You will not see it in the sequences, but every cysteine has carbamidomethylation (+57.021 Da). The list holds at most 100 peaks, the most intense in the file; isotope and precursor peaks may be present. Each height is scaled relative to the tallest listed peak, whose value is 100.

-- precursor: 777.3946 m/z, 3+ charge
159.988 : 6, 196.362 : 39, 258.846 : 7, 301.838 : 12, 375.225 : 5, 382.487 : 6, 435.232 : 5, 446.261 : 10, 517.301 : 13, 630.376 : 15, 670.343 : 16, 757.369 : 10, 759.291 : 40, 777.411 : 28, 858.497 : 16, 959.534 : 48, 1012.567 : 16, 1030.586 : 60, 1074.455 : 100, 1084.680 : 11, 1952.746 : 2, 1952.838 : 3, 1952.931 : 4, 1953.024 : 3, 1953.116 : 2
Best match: [Acetyl]-APPTTTTASSDDLATDILAALDK, probability 0.90
Modified residues: acetylation on the N-terminus; Formula: C99H164N24O40; Theoretical neutral mass: 2329.1537 Da; Precursor mass error: +3.6 ppm; Intensity explained: 38%; Cleavages seen: 7 of 22; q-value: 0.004; Neutral mass: 2329.162 Da
Marked peaks: 375.225 y3; 446.261 y4; 517.301 y5; 630.376 y6; 858.497 y8; 959.534 y9; 1012.567 y10-H2O; 1030.586 y10

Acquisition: Sample species: Sordaria macrospora. Sample details: strain: R19027 (wild type); genotype: wild type; genome: PRJNA391581; material: mycelium; time: 7 days; medium: BMM liquid medium; method: trypsin digestion, pH 8. Cleaved with trypsin.